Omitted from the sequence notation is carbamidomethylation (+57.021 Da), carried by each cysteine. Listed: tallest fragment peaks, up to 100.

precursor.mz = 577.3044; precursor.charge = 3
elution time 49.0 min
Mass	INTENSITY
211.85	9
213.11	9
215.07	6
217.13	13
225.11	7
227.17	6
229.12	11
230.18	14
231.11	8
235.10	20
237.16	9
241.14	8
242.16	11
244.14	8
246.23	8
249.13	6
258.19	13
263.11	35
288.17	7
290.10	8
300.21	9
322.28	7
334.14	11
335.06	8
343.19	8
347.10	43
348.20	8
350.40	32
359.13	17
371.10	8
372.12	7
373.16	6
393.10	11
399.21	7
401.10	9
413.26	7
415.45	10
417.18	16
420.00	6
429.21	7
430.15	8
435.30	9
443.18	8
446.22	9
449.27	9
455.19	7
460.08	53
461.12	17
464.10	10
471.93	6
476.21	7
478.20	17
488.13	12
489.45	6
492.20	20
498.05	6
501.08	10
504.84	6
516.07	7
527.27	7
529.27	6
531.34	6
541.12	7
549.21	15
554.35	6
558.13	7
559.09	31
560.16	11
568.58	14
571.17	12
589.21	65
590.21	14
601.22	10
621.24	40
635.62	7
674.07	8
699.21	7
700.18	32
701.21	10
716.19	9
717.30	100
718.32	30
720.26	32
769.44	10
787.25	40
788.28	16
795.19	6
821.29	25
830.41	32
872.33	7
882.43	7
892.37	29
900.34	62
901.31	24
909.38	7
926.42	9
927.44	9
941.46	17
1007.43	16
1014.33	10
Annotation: 290.10 -> y2 +DR; 347.10 -> y3 +G; 460.08 -> y4 +L; 589.21 -> y5 +E; 717.30 -> y6 +Q; 830.41 -> y7 +I; 230.18 -> b2 +TK; 359.13 -> b3 +E; 488.13 -> b4 +E; 601.22 -> b5 +I; 716.19 -> b6 +D; 787.25 -> b7 +A; 900.34 -> b8 +L; 443.18 -> y4-17; 926.42 -> y8-17; 882.43 -> b8-18; 461.12 -> y4 M+1; 590.21 -> y5 M+1; 718.32 -> y6 M+1; 788.28 -> b7 M+1; 901.31 -> b8 M+1
ID: TKEEIDALIQELGDR
Chance of being right: 99%
Not ruled out: none close
Monoisotopic mass: 1728.8894 Da | Precursor error: +1.1 ppm | Bonds covered: 12 of 14 | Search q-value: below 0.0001 | Protein's organism: Bacillus subtilis | Precursor neutral mass: 1728.891 Da | Residues whose order the peaks leave open: T1-K2, D14-R15

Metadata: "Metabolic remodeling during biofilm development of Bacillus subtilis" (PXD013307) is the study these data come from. The sample analysed here came from Bacillus subtilis subsp. subtilis NCIB 3610 = ATCC 6051 = DSM 10. The proteins were cleaved with trypsin. Fragmentation was done with HCD. Fragments were measured at unit resolution, so match them within 0.5 m/z.